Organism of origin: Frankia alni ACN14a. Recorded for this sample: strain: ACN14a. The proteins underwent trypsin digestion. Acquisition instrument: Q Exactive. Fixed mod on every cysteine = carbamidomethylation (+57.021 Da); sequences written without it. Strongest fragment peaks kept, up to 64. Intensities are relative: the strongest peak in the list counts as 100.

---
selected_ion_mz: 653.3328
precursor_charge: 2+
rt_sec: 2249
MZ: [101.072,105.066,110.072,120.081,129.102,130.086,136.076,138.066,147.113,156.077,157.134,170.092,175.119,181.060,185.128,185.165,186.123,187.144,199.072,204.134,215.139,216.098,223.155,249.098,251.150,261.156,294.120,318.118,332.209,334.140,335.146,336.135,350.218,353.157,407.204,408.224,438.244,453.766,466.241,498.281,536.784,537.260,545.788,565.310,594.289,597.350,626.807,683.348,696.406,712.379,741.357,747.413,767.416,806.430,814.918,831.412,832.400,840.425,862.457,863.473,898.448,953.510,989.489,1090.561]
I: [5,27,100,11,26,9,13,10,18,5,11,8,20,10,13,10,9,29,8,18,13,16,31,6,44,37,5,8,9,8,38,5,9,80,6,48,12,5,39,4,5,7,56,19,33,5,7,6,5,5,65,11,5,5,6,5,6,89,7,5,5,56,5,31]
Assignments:
110.072 → imm H
840.425 → y8
353.157 → b3
741.357 → y7
953.510 → y9
545.788 → y10²⁺
408.224 → y4
251.150 → internal HL
466.241 → b4
335.146 → b3-H2O
261.156 → y3
594.289 → y6
223.155 → internal HL-CO
1090.561 → y10
129.102 → y1-H2O
565.310 → b5
147.113 → y1
204.134 → y2
216.098 → b2
438.244 → a4
120.081 → imm F
350.218 → internal HLV
186.123 → y2-H2O
130.086 → y1-NH3
199.072 → b2-NH3
334.140 → internal FGE
712.379 → b6
336.135 → b3-NH3
536.784 → y10-H2O²⁺
101.072 → imm Q
898.448 → b8
Top candidate: SQHLVFGEFGGK [secure]
Monoisotopic mass: 1304.6513 Da
Cleavages seen: 9 of 11
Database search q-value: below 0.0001
Source protein: Phosphoserine aminotransferase (serC, Q0RUF0)
Protein positions: 98-109
Order taken from the database: S1-Q2, G7-E8